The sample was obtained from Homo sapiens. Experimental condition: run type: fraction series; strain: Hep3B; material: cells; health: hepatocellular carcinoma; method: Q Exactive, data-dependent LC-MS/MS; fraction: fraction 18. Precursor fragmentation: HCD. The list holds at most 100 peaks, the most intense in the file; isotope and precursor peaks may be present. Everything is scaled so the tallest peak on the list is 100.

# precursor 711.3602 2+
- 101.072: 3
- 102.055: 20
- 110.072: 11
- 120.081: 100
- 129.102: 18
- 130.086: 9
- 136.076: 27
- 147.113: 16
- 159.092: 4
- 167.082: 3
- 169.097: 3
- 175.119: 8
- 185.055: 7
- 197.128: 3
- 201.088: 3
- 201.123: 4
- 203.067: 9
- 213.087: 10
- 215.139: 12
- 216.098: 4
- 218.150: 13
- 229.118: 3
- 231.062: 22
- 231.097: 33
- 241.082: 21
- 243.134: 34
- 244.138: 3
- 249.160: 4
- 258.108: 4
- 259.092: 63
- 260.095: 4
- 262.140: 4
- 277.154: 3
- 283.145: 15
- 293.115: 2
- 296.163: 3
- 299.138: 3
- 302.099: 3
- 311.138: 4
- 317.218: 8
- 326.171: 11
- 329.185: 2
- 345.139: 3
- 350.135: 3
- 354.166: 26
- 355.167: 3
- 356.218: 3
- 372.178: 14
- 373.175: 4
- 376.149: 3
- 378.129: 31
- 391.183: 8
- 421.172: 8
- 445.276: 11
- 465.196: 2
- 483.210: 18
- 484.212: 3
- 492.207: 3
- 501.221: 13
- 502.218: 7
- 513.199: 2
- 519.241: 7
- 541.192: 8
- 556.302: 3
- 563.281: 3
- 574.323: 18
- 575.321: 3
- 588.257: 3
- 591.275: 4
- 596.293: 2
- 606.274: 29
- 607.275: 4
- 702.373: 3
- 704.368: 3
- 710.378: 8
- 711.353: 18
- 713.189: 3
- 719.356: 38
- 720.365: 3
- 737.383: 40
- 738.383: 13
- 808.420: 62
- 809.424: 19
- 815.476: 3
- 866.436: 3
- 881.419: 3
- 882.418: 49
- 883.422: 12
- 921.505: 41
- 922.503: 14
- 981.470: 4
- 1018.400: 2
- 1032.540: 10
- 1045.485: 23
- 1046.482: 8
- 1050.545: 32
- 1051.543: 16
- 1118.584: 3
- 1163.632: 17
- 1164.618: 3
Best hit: EEIELAYEQVAK, probability 0.99
Formula: C63H100N14O23
Error: -1.9 ppm
Share of listed intensity explained: 55%
From protein: Chloride intracellular channel protein 1 (CLIC1, O00299)
Position in protein: 227-238
Residues whose order the peaks leave open: none
Annotation: 101.072: imm Q, 102.055: a1, 129.102: y1-H2O, 130.086: y1-NH3, 136.076: imm Y, 147.113: y1, 201.123: y2-NH3, 215.139: int EI-CO, 218.150: y2, 231.097: a2, 241.082: b2-H2O, 243.134: int EI, 244.138: int EI iso1, 258.108: int EQ, 259.092: b2, 260.095: b2 iso1, 293.115: int YE, 317.218: y3, 354.166: b3-H2O, 355.167: b3-H2O iso1, 356.218: int IEL, 372.178: b3, 421.172: int YEQ, 445.276: y4, 483.210: b4-H2O, 484.212: b4-H2O iso1, 492.207: int AYEQ, 501.221: b4, 574.323: y5, 575.321: y5 iso1, 596.293: b5-H2O, 737.383: y6, 738.383: y6 iso1, 808.420: y7, 809.424: y7 iso1, 921.505: y8, 922.503: y8 iso1, 1032.540: y9-H2O, 1050.545: y9, 1051.543: y9 iso1, 1163.632: y10
Probable co-eluting peptide: DDFYYLSQEDK (2+), giving 231.062: b2, 262.140: y2, 378.129: b3, 391.183: y3, 519.241: y4, 541.192: b4, 606.274: y5, 719.356: y6, 882.418: y7, 1045.485: y8